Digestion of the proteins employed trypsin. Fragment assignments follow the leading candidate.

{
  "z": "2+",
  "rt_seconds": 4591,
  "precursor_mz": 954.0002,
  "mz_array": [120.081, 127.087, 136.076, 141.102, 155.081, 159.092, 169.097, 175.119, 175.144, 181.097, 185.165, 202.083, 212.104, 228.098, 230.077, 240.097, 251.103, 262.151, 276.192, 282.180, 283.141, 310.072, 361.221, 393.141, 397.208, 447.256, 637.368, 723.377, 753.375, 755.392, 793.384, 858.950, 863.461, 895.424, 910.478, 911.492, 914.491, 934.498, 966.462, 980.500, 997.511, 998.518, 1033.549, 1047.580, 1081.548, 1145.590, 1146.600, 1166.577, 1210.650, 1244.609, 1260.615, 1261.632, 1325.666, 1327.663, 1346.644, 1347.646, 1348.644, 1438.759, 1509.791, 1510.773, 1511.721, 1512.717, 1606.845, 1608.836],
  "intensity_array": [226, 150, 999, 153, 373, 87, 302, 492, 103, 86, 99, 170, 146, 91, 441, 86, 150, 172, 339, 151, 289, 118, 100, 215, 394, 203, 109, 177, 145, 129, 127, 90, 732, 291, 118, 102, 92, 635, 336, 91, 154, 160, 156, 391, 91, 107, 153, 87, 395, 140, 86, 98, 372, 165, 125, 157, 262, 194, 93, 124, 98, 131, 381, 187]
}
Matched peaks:
mz,ion
136.076,immonium Y
141.102,int(PA-CO)
155.081,b2-H2O+
169.097,int(PA)
175.119,y1+
262.151,y2+
282.180,int(PAL)
283.141,b3-H2O+
361.221,y3+
397.208,int(PALD)
637.368,y5+
755.392,y13++
858.950,y15-H2O++
863.461,y7+
934.498,y8+
1047.580,y9+
1210.650,y10+
1325.666,y11+
1438.759,y12+
1509.791,y13+
1606.845,y14+
Best candidate: ATQPALDYLAPEYIVSR [almost certain, 99%]
Modifications: none; Formula: C87H135N21O27; Precursor mass error: +1.2 ppm; Intensity explained: 51%; Bond coverage: 12 of 16; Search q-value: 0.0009; Protein: SCY1 protein kinase (PTSG_04183, F2U6U4); Location: 216-232; Organism: Salpingoeca rosetta; Precursor neutral mass: 1905.986 Da